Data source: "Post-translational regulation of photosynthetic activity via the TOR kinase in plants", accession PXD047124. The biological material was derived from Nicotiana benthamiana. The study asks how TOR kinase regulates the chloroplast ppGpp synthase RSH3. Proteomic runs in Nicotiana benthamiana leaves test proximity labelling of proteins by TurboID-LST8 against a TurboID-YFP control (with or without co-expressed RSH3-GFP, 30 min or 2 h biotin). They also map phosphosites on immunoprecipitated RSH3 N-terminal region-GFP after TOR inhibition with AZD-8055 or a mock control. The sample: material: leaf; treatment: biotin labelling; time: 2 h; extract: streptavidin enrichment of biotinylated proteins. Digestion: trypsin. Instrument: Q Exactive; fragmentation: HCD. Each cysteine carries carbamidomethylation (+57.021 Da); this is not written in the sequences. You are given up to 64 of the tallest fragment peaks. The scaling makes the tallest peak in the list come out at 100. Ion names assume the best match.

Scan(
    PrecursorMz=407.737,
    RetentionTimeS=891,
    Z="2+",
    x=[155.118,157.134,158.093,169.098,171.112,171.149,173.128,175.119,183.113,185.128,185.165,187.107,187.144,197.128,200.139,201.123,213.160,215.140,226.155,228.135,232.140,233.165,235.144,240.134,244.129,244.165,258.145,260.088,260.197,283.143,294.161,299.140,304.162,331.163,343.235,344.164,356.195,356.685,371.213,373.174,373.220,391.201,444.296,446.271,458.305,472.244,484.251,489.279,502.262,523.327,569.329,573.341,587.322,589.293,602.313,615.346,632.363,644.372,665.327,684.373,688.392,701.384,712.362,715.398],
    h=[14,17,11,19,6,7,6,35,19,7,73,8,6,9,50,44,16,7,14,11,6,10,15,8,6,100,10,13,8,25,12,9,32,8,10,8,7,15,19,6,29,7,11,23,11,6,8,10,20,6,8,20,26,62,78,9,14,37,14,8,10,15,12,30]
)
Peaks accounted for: 185.165 is a2, 213.160 is b2, 226.155 is y2-H2O, 240.134 is int LGS-H2O, 244.165 is y2, 258.145 is int LGS, 260.088 is int GSD, 343.235 is y3, 373.174 is int LGSD, 472.244 is b5, 602.313 is y6, 715.398 is y7
First choice: VLGSDVPK (confidence 90%)
Molecular formula: C36H63N9O12
Calculated mass: 813.4596 Da
Bonds covered: 4 of 7
Measured neutral mass: 813.459 Da